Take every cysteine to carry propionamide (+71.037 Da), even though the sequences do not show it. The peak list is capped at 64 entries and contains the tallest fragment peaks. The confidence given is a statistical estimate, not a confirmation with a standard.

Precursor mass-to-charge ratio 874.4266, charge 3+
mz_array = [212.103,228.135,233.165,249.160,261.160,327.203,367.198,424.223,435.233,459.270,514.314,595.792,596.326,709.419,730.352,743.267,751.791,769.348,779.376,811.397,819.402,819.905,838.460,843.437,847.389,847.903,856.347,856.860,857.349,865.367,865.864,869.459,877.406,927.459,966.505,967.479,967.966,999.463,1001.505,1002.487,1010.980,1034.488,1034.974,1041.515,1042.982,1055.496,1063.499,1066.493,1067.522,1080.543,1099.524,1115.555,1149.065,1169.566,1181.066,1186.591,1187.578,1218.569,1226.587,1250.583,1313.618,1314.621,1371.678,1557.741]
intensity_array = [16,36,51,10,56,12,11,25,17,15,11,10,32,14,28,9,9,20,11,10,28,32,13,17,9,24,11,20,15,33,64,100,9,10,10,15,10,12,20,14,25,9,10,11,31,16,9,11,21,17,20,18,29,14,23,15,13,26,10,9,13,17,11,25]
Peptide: LFYLSGM(ox)VHGEYQNQEIHNLGR (99%)
Elemental formula: C116H173N33O35S
Monoisotopic mass: 2620.2493 Da
Precursor mass error: +3.3 ppm
Share of listed intensity explained: 37%
Bonds covered: 13 of 21
From protein: Ribosome biogenesis protein BMS1 homolog (BMS1, Q14692)
Protein's organism: Homo sapiens
Residues the ladder does not order: L1-F2, G6-V8, G10-E11, Y12-Q13, N19-R22
Peak identities: 233.165 (a2), 261.160 (b2), 424.223 (b3), 459.270 (y4), 596.326 (y5), 709.419 (y6), 779.376 (y13++), 838.460 (y7), 847.903 (y14++), 927.459 (b8), 966.505 (y8), 999.463 (y17++), 1010.980 (y18-CH4SO++), 1042.982 (y18++), 1067.522 (y19-CH4SO++), 1080.543 (y9), 1099.524 (y19++), 1181.066 (y20++), 1186.591 (b11-CH4SO), 1250.583 (b11), 1371.678 (y11), 1557.741 (y13)

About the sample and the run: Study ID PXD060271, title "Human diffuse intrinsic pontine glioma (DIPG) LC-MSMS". Sample: Homo sapiens. The proteins were cleaved with trypsin. Which instrument and fragmentation? Q Exactive HF and HCD.